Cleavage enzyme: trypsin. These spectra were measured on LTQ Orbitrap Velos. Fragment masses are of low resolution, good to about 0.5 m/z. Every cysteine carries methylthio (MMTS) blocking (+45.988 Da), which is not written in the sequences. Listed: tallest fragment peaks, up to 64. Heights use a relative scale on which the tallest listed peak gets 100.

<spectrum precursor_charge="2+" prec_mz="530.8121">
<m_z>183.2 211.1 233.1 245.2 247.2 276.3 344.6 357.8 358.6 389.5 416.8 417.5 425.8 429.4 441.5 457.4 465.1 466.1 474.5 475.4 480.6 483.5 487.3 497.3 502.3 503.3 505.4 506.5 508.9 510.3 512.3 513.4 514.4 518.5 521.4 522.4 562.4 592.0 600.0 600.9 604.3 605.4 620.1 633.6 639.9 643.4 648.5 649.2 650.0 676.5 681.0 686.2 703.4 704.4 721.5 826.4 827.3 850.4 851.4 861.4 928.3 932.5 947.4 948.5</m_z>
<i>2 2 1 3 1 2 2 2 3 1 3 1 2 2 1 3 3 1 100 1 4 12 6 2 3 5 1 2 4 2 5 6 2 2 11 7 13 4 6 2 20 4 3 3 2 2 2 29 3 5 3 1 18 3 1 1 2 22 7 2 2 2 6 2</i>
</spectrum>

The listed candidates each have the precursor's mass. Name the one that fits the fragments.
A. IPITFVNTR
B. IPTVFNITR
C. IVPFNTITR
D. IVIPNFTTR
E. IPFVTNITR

(E)
Ion types: b and y; matched: 7 for A, 9 for B, 7 for C, 3 for D and 12 for E.

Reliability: 99%
Fragment ions: 211.1 = b2+ | 425.8 = y7++ | 474.5 = y8++ | 503.3 = y4+ | 604.3 = y5+ | 605.4 = y5+ M+1 | 703.4 = y6+ | 704.4 = y6+ M+1 | 850.4 = y7+ | 851.4 = y7+ M+1